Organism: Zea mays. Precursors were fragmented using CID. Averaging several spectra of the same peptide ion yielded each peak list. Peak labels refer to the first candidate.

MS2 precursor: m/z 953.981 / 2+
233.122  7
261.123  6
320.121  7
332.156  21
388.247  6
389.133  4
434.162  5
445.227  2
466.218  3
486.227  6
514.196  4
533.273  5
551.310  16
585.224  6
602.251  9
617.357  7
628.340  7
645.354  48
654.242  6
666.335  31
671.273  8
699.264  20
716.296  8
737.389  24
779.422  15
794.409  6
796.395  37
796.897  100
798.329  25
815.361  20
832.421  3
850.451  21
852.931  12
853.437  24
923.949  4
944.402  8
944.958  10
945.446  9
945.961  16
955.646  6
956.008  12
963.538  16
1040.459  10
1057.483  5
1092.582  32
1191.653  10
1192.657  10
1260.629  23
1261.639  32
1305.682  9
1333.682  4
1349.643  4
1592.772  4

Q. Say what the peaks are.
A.
388.247  y3
551.310  y4
666.335  y5
779.422  y6
850.451  y7
963.538  y8
1092.582  y9
1191.653  y10
1305.682  y11
737.389  y13^2+
794.409  y14^2+
320.121  b3
434.162  b4
602.251  b6
716.296  b7
815.361  b8
944.402  b9
1057.483  b10
514.196  b5-NH3
585.224  b6-NH3
699.264  b7-NH3
798.329  b8-NH3
1040.459  b10-NH3
944.958  precursor-H2O^2+
945.446  precursor-NH3^2+
945.961  precursor-NH3^2+ isotope
1192.657  y10 isotope

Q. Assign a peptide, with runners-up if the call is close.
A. GFDNPANVEIALDYLQK (0.99)

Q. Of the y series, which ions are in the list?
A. y3, y4, y5, y6, y7, y8, y9, y10, y11, y13 and y14.

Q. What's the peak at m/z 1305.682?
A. m/z 1305.682 is identified as y11, representing the last 11 residues (NVEIALDYLQK), charge 1+.